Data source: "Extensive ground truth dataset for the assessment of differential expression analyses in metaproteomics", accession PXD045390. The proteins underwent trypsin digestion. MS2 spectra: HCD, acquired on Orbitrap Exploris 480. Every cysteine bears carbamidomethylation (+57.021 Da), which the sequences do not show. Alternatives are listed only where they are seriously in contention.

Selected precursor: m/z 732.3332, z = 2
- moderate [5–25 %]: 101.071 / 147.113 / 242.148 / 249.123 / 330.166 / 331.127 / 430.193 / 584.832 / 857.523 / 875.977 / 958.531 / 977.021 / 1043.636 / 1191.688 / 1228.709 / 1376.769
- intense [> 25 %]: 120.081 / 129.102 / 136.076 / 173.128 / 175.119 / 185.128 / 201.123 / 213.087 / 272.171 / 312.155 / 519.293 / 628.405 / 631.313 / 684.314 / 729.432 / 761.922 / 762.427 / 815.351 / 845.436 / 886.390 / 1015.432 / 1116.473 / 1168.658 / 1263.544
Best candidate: SLFTEAMSQMYR (99%)
Molecular formula: C63H98N16O20S2; Matched intensity: 48%; Cleavages seen: 7 of 11; Measured neutral mass: 1462.652 Da
Explained peaks:
- 120.08: imm(F)
- 886.39: y7
- 173.13: a2
- 201.12: b2
- 1116.47: y9
- 1015.43: y8
- 815.35: y6
- 684.31: y5
- 136.08: imm(Y)
- 1263.54: y10
- 631.31: b6-H2O
- 175.12: y1
- 101.07: imm(Q)
- 249.12: internal-FT
Probable second peptide in the scan: GAISENVFFNASVKPLPGFAK, charge 3, m/z 731.73; its peaks: y1 147.11, b3 242.15, y5 519.29, y7 729.43, y8 857.52, y12 1228.71